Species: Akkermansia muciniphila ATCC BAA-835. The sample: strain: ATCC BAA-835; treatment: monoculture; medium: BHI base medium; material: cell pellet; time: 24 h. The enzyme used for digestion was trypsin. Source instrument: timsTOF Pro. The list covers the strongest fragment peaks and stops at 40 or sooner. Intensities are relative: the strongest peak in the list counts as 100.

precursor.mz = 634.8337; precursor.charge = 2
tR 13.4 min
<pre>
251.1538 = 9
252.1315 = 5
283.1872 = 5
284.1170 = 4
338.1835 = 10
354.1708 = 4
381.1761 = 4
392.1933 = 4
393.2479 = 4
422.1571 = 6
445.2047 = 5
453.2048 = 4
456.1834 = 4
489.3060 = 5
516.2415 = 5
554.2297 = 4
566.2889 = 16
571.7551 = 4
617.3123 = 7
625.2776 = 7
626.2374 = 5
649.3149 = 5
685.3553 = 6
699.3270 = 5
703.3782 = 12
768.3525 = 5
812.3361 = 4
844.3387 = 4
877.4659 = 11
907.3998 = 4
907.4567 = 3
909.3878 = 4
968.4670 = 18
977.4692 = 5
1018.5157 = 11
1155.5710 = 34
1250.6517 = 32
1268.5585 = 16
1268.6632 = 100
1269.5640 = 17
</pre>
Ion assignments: 251.1538 = b2; 338.1835 = b3; 392.1933 = y3; 453.2048 = int(HSID); 566.2889 = b5; 685.3553 = y6-H2O; 703.3782 = y6; 877.4659 = b8; 1018.5157 = y9; 1155.5710 = y10; 1268.6632 = p
Top candidate: IHSIDPTLMNK
Certainty: confident
Next best: nothing close
Modified residues: none; Elemental formula: C55H93N15O17S; Monoisotopic mass: 1267.6595 Da; Precursor mass error: -5.2 ppm; Intensity explained: 52%; Bond coverage: 5 of 10; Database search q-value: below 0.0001; Taxon: Akkermansia muciniphila; Neutral mass: 1267.653 Da; Order taken from the database: I4-D5, P6-L8, M9-K11